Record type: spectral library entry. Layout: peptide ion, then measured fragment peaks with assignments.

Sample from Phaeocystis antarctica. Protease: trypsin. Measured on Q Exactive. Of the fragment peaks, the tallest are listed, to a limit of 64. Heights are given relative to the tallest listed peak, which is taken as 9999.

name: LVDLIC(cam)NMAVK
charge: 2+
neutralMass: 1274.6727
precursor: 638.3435
mz: [88.040, 92.015, 101.071, 102.055, 104.053, 110.071, 120.081, 129.102, 130.086, 133.060, 136.075, 141.102, 143.117, 147.112, 155.081, 159.091, 169.096, 173.128, 175.119, 183.113, 185.129, 185.164, 187.107, 199.180, 201.086, 201.123, 213.087, 213.159, 215.101, 215.138, 227.175, 229.117, 233.163, 244.092, 246.089, 246.179, 254.149, 275.080, 317.126, 317.218, 328.186, 342.201, 343.157, 388.162, 406.120, 413.275, 418.714, 421.761, 441.267, 448.257, 477.158, 543.803, 562.302, 570.261, 722.331, 730.291, 747.322, 755.339, 818.364, 835.411, 846.411, 948.486, 949.503, 1063.522]
intensity: [199, 523, 537, 245, 169, 1059, 1599, 1604, 1111, 173, 1439, 186, 222, 2173, 552, 519, 301, 604, 912, 213, 192, 9999, 475, 513, 273, 2151, 169, 3247, 297, 290, 192, 1117, 253, 542, 170, 574, 483, 972, 566, 745, 5170, 787, 176, 533, 827, 831, 201, 305, 532, 534, 800, 230, 272, 180, 2976, 200, 486, 223, 227, 1961, 245, 544, 246, 2558]
ion: ["Imm-D", null, null, null, "Imm-M", null, null, "y1-H2O", "y1-NH3", null, null, null, null, "y1", null, null, null, null, null, null, null, "a2", "int. VD-CO", "int. LI-CO", null, "int. DL-CO", null, "b2", "int. VD", null, "int. LI", "int. DL", null, null, "int. NM", "y2", null, "int. C(cam)N", "int. NMA", "y3", "b3", "int. DLI", null, "int. IC(cam)N", "int. C(cam)NM", "a4", null, null, "b4", "y4", "int. C(cam)NMA", null, "y5", null, "y6", null, null, null, null, "y7", null, "y8", null, "y9"]
Reliability: 99%

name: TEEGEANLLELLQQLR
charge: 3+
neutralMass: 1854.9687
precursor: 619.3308
mz: [129.066, 129.102, 130.064, 130.086, 136.075, 141.065, 143.081, 143.117, 147.112, 155.081, 157.133, 158.092, 159.076, 159.091, 159.112, 169.097, 169.134, 171.112, 173.092, 173.128, 175.119, 183.113, 183.148, 185.092, 185.128, 185.164, 186.088, 187.071, 187.143, 197.128, 199.180, 200.139, 201.087, 201.123, 203.101, 211.143, 215.139, 217.136, 227.174, 228.133, 229.118, 231.095, 233.165, 240.133, 242.149, 243.134, 244.165, 272.173, 283.142, 288.202, 294.179, 416.258, 433.271, 527.298, 544.322, 657.404, 689.380, 731.281, 770.489, 771.483, 844.368, 899.540, 900.527, 1012.614]
intensity: [1009, 8842, 1333, 3874, 8075, 1509, 992, 2044, 6230, 1307, 2012, 1312, 1262, 2242, 1360, 1875, 1095, 2159, 1151, 3762, 9999, 1301, 1793, 1556, 1307, 2127, 1650, 1337, 1197, 2012, 4936, 1183, 1959, 2385, 3950, 1025, 4018, 1415, 1597, 1781, 1327, 1770, 1415, 1052, 2008, 3652, 1477, 1348, 1142, 3969, 1138, 2297, 5771, 1434, 8700, 8979, 1440, 2270, 4187, 1520, 3591, 8442, 5082, 2069]
ion: [null, null, null, null, null, null, null, null, null, null, null, "y1-NH3", null, null, null, null, null, null, null, null, "y1", null, null, null, null, null, null, null, null, null, null, null, null, null, "a2", null, null, null, null, null, null, "b2", null, null, null, null, null, null, null, "y2", null, "y3", null, "y4-NH3", "y4", "y5", null, "b7", "y6", null, "b8", "y7", null, "y8"]
Reliability: 99%